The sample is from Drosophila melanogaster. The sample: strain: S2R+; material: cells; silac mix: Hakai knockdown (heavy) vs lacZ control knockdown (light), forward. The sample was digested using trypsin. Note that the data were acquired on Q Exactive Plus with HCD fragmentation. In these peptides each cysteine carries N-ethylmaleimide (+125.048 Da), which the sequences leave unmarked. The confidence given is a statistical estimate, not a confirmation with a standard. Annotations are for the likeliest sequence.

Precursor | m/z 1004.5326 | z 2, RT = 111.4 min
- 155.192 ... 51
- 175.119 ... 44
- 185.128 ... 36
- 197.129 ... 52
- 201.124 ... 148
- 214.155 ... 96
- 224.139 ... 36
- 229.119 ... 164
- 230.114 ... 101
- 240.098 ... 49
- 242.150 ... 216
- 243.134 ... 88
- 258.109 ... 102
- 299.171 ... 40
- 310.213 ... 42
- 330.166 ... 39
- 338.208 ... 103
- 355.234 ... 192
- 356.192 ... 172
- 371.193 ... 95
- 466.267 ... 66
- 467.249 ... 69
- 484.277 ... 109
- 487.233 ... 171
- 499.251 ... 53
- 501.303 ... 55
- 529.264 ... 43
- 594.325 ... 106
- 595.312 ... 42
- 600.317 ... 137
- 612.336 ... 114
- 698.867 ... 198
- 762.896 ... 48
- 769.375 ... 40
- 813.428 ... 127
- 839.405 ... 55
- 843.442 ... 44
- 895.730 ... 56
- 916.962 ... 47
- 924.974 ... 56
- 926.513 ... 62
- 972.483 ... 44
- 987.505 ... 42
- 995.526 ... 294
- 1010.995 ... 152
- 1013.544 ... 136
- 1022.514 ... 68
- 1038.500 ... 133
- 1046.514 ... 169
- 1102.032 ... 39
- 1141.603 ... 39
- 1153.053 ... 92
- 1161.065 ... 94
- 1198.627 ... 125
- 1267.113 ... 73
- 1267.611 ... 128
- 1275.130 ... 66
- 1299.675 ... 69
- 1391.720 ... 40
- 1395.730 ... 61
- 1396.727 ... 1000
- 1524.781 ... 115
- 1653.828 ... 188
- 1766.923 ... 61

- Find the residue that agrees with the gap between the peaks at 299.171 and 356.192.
  The separation is 57.021, consistent with glycine (G) at residue mass 57.021.

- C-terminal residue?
  Arginine (R)

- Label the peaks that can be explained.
  185.128 is y1 +R(+10) | 299.171 is y3 +GG | 356.192 is y4 +G | 487.233 is y5 +M | 600.317 is y6 +I | 813.428 is y8 +NV | 926.513 is y9 +I | 1013.544 is y10 +S | 1141.603 is y11 +Q | 1198.627 is y12 +G | 1299.675 is y13 +T | 1396.727 is y14 +P | 698.867 is y14^2 | 1524.781 is y15 +Q | 762.896 is y15^2 | 1653.828 is y16 +E | 242.150 is b2 +QL | 355.234 is b3 +I | 484.277 is b4 +E | 612.336 is b5 +Q | 995.526 is b9 | 1766.923 is b17 | 224.139 is b2-H2O | 338.208 is b3-NH3 | 466.267 is b4-H2O | 467.249 is b4-NH3 | 594.325 is b5-H2O | 595.312 is b5-NH3 | 1391.720 is b13-NH3 | 214.155 is a2 | 201.124 is internal SI | 230.114 is internal EQ-CO | 240.098 is internal EQ-H2O | 243.134 is internal IE | 258.109 is internal EQ | 371.193 is internal IEQ

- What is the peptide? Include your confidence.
  #1 QLIEQPTGQSINVIMGGGR(+10)	confident

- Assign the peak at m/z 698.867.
  That's y14^2 at m/z 698.867, in other words the last 14 residues (PTGQSINVIMGGGR), charge 2+.

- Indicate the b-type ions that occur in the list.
  b2, b3, b4, b5, b9 and b17.

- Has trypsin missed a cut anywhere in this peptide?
  Zero.

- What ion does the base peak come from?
  m/z 1396.727 corresponds to y14, i.e. the last 14 residues (PTGQSINVIMGGGR), charge 1+.